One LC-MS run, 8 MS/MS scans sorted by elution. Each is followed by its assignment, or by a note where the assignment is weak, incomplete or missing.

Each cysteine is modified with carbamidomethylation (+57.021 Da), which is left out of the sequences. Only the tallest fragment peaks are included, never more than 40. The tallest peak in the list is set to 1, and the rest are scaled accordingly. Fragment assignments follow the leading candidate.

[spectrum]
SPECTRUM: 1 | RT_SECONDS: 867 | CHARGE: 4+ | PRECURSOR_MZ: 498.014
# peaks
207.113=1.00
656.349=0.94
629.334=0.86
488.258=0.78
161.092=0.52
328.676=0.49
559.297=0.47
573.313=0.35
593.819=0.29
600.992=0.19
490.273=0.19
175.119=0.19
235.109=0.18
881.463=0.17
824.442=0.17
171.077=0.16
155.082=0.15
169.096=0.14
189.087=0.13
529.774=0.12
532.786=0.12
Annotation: {"656.349": "y8", "488.258": "y6", "161.092": "a2", "328.676": "y8++", "559.297": "y7", "600.992": "y20+++", "175.119": "y1", "881.463": "y11", "824.442": "y10", "171.077": "b2-H2O", "155.082": "internal-GP", "169.096": "internal-PA", "189.087": "b2"}
Sequences that fit:
1) TSAGQLRVTGHGPAPAGGGAAR (90%)
Backbone bonds with an ion: 7 of 21
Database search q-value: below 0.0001
Species: Caulobacter vibrioides

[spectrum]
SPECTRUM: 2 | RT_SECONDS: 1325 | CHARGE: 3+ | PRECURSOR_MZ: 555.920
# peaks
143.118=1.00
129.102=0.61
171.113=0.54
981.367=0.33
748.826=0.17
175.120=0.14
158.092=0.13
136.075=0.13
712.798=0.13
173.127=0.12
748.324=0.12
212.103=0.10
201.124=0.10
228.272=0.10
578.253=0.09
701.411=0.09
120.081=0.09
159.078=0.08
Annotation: {"143.118": "a2", "171.113": "b2", "981.367": "y7", "748.826": "y12++ M+1", "175.120": "y1", "158.092": "y1-NH3", "712.798": "y11++", "173.127": "internal-SL-CO", "748.324": "y12++", "201.124": "internal-SL", "578.253": "y4", "159.078": "internal-AS"}
Sequences that fit:
1) AVASLDKCENGWCR (90%)
Backbone bonds with an ion: 5 of 13
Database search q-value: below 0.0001
Species: Caulobacter vibrioides

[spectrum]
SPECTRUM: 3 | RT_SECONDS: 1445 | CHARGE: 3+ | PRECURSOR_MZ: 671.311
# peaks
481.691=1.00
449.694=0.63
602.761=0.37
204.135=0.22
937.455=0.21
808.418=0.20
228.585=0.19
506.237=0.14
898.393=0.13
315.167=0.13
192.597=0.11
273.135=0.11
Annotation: {"481.691": "b7++", "602.761": "b9++", "204.135": "y2", "937.455": "y8", "808.418": "y7", "315.167": "y3-NH3", "273.135": "a2"}
Sequences that fit:
1) HYRDM[Oxidation]QDIEFTVEQGK (90%)
Backbone bonds with an ion: 4 of 15
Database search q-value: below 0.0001
Species: Caulobacter vibrioides

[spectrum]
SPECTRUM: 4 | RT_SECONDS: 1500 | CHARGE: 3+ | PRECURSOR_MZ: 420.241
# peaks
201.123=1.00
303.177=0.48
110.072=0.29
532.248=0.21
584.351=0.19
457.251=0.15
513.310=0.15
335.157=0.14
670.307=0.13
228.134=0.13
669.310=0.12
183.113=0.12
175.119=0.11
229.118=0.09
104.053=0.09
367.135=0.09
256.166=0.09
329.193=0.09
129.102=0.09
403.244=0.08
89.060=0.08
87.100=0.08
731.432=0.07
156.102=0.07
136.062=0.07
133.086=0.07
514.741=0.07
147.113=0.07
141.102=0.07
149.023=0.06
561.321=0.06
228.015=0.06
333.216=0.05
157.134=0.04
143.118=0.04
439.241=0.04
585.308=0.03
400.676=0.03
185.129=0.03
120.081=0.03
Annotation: {"457.251": "b4", "329.193": "y6-NH3++", "129.102": "y1-H2O", "731.432": "y7", "147.113": "y1", "561.321": "y5", "333.216": "y3", "439.241": "b4-H2O", "585.308": "b6", "120.081": "b2-NH3++"}
Sequences that fit:
1) RVNSAGLDLSVK (90%)
Backbone bonds with an ion: 6 of 11
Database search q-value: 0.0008
Species: Caulobacter vibrioides

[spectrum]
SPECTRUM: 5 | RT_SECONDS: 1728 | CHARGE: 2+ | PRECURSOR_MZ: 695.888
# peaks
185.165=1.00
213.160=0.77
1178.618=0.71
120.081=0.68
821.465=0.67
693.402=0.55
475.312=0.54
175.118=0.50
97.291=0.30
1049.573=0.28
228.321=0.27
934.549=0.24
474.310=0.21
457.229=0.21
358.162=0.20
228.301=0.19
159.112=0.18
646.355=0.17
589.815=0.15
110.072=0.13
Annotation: {"185.165": "a2", "213.160": "b2", "1178.618": "y10", "120.081": "F immonium", "821.465": "y7", "693.402": "y6", "175.118": "y1", "1049.573": "y9", "934.549": "y8", "457.229": "b4", "358.162": "internal-LED", "646.355": "y11++", "589.815": "y10++"}
Sequences that fit:
1) VLEDIQSGKFVR (99%)
Backbone bonds with an ion: 7 of 11
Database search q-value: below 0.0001
Species: Caulobacter vibrioides

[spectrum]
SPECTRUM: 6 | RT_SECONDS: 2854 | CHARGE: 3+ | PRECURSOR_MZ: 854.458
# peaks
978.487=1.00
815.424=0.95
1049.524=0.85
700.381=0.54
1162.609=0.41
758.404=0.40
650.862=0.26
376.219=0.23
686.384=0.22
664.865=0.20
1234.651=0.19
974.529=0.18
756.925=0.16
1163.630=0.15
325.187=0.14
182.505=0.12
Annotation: {"978.487": "y10", "815.424": "y9", "1049.524": "y11", "700.381": "b14++", "1162.609": "y12", "758.404": "y8", "376.219": "y4", "664.865": "b13++", "974.529": "b9", "756.925": "b15++", "325.187": "internal-GPVA"}
Sequences that fit:
1) LGDKGDKLFTGPVAIAYGPDAVSAAK (90%)
Backbone bonds with an ion: 8 of 25
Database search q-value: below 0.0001
Species: Caulobacter vibrioides

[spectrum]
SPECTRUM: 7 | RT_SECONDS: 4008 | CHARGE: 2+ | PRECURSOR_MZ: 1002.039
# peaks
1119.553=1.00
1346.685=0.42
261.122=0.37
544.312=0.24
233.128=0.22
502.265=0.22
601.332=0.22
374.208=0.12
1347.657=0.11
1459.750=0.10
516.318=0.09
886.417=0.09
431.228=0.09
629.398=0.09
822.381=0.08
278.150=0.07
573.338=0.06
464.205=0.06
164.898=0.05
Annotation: {"1119.553": "y11", "1346.685": "y14", "261.122": "internal-PY", "544.312": "b5", "233.128": "internal-PY-CO", "502.265": "internal-PYLGA", "601.332": "internal-PYLGAV", "374.208": "internal-LPY", "1459.750": "y15", "516.318": "a5", "431.228": "internal-GLPY", "822.381": "y8", "464.205": "y4"}
Sequences that fit:
1) LGLPYLGAVPSLGTTVDDSK (90%)
Backbone bonds with an ion: 5 of 19
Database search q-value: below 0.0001
Species: Caulobacter vibrioides

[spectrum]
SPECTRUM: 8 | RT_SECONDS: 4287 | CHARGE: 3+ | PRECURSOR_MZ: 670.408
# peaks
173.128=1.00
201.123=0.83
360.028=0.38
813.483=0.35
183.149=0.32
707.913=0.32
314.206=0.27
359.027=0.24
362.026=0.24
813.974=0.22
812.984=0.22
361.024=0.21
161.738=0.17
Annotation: {"173.128": "a2", "201.123": "b2", "813.483": "y15++ M+1", "707.913": "y13++", "314.206": "b3", "812.984": "y15++"}
Sequences that fit:
1) SILAPISAGELVDKITILR (60%)

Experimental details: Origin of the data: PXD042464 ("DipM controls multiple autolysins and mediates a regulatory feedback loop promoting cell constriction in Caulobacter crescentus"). This one is from Caulobacter vibrioides. Sample details: strain: NA1000 derivative; material: cells; extract: anti-FLAG co-immunoprecipitation after formaldehyde crosslinking. For digestion, trypsin was used. Acquired on Q Exactive Plus with HCD.